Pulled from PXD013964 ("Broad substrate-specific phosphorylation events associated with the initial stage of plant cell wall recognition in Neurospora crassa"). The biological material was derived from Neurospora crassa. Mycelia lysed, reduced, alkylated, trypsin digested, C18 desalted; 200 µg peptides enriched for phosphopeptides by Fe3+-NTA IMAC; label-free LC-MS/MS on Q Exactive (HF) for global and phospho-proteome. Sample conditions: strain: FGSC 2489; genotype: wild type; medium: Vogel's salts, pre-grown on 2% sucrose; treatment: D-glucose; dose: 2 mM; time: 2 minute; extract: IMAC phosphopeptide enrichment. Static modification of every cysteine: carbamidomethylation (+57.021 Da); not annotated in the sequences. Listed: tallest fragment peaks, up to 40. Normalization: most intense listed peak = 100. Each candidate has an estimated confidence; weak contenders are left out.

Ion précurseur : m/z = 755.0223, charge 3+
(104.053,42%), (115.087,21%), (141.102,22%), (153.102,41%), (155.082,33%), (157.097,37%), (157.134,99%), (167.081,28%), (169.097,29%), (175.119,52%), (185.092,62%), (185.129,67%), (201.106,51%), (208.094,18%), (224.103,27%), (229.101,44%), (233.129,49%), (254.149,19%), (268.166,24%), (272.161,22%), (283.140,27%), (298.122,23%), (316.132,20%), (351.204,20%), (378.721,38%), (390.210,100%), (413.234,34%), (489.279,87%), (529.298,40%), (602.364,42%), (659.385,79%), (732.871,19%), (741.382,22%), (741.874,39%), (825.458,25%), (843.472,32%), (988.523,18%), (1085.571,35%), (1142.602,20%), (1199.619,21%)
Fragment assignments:
- 104.053: imm. M
- 141.102: internal PA-CO
- 155.082: internal GP
- 157.097: internal SP-CO
- 157.134: a2+
- 167.081: internal SP-H2O
- 169.097: internal PA
- 175.119: y1+
- 185.092: internal SP
- 185.129: b2+
- 201.106: internal PM-CO
- 229.101: internal PM
- 254.149: b3-H2O+
- 268.166: internal PGL
- 272.161: b3+
- 283.140: internal PAN
- 298.122: internal SPM-H2O
- 316.132: internal SPM
- 351.204: b4-H2O+
- 378.721: y7++
- 390.210: y3+
- 413.234: y8-H3PO4++
- 489.279: y4+
- 602.364: y5+
- 659.385: y6+
- 741.382: y15-H3PO4++
- 741.874: y15-H3PO4++ M+1
- 825.458: y8-H3PO4+
- 988.523: y9-H3PO4+
- 1085.571: y10-H3PO4+
- 1142.602: y11-H3PO4+
- 1199.619: y12-H3PO4+
Candidate sequences:
1. AISPMPSPANGGPYS(+79.97)PGLVSQR [98%]
Modified residues: phosphorylation on S15; Elemental formula: C95H152N27O33PS; Theoretical neutral mass: 2262.0504 Da; Mass error: -2.4 ppm; Intensity explained: 84%